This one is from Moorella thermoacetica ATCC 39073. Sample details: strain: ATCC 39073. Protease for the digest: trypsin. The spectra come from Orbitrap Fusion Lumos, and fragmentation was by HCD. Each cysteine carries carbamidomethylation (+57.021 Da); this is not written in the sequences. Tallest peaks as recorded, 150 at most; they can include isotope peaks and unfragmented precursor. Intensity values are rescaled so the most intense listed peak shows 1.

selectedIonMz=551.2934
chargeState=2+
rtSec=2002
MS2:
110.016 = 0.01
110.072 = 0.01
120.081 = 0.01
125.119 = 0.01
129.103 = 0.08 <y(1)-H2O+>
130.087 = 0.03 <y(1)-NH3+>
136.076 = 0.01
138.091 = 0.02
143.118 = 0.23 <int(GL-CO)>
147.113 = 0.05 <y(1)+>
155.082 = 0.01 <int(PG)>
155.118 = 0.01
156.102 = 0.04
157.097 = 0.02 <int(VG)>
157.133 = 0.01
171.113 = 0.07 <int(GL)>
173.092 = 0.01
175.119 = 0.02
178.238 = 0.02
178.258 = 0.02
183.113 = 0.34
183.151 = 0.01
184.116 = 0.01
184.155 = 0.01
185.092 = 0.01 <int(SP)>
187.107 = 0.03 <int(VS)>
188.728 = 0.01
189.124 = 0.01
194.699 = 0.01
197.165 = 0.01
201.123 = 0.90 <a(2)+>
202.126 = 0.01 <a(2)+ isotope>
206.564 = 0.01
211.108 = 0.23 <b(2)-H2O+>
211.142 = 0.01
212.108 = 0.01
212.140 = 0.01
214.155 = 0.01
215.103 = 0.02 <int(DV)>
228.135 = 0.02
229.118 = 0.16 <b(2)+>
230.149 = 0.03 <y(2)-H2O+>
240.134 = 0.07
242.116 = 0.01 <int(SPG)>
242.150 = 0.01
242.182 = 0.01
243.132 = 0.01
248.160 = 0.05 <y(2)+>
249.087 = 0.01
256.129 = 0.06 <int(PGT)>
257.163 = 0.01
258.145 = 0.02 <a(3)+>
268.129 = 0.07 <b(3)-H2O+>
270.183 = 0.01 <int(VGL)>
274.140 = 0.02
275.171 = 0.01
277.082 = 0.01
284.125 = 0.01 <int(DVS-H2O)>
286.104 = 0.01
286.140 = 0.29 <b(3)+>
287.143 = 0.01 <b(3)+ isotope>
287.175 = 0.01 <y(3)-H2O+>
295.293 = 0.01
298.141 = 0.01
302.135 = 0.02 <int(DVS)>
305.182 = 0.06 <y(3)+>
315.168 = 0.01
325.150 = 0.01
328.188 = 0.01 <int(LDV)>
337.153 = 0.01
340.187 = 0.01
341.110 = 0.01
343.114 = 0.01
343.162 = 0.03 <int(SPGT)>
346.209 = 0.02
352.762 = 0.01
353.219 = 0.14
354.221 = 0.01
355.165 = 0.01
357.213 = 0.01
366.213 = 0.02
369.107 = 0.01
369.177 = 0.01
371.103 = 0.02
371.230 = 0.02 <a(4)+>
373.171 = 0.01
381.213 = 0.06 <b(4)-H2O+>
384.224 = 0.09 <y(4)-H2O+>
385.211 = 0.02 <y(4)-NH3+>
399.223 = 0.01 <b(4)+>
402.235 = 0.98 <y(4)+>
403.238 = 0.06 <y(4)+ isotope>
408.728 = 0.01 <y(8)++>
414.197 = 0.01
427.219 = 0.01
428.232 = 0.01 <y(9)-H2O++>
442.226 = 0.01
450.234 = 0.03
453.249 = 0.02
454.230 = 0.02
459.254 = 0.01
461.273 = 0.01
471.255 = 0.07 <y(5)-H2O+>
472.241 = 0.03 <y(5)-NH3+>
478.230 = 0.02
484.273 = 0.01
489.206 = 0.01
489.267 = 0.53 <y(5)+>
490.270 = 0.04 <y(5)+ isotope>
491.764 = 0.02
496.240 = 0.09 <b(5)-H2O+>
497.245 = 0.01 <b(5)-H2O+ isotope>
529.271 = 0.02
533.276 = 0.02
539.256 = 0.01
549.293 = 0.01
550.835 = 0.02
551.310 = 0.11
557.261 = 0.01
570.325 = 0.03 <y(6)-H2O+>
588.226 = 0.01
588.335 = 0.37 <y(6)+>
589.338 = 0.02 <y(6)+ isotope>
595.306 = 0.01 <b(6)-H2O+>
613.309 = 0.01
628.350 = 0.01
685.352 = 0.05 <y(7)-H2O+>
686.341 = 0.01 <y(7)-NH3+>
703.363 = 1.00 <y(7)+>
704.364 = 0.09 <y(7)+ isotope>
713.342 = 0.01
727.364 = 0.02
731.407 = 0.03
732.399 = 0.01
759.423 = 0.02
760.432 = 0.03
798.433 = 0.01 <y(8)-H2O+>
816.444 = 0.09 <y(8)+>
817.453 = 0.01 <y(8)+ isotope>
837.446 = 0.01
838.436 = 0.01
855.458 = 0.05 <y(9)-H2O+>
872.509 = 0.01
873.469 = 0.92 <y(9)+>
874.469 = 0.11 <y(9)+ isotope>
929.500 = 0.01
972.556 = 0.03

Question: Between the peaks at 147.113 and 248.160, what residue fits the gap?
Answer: A difference of 101.047 is observed; it matches threonine (T), residue mass 101.048.

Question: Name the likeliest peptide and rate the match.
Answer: EVGLDVSPGTK
Assignment confidence: high